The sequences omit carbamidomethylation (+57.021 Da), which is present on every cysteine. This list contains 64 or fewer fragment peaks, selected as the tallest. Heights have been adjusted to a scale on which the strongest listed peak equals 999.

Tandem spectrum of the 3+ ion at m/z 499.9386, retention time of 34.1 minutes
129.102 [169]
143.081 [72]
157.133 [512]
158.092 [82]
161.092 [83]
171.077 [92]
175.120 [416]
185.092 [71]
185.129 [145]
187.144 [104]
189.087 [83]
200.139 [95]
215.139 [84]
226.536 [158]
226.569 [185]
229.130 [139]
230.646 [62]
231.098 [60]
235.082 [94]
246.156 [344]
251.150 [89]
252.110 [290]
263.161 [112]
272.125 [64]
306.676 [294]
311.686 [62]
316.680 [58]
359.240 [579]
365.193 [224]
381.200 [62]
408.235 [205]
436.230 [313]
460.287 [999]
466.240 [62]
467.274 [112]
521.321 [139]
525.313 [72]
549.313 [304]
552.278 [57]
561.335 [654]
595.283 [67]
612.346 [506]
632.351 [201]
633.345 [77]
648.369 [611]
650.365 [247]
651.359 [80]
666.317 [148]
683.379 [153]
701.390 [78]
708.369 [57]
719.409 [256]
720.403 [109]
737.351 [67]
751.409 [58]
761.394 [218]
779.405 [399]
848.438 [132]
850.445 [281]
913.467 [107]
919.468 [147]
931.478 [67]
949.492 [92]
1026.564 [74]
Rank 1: ALNHITEASTTLAR, 0.99
Mods: none
Elemental formula: C63H108N20O22
Calculated mass: 1496.7947 Da
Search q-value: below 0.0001
Protein match: Alcohol dehydrogenase, class IV (Ferpe_1767, H9UE77)
Protein positions: 208-221
Stretches of unproven order: A1-L2, N3-H4
Peaks accounted for: 157.133 a2 | 158.092 y1-NH3 | 161.092 int(ST-CO) | 171.077 int(ST-H2O) | 175.120 y1 | 185.129 b2 | 187.144 int(IT-CO) | 189.087 int(ST) | 215.139 int(IT) | 229.130 y2-NH3 | 230.646 y4^2 | 231.098 int(TE) | 246.156 y2 | 251.150 int(HI) | 252.110 int(NH) | 316.680 b6-H2O^2 | 359.240 y3 | 365.193 int(LNH) | 381.200 b7-H2O^2 | 408.235 a4 | 436.230 b4 | 460.287 y4 | 466.240 y9-H2O^2 | 521.321 a5 | 549.313 b5 | 561.335 y5 | 632.351 b6-H2O | 648.369 y6 | 650.365 b6 | 701.390 y7-H2O | 719.409 y7 | 751.409 a7 | 761.394 b7-H2O | 779.405 b7 | 848.438 y8 | 850.445 b8 | 919.468 b9-H2O | 931.478 y9-H2O | 949.492 y9

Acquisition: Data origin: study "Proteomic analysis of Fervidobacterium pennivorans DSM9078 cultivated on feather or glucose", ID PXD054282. The sample is from Fervidobacterium pennivorans DSM 9078. The sample: strain: DSM 9078; genome: CP003260. Proteins were cut into peptides with trypsin. MS instrument: Orbitrap Exploris 480.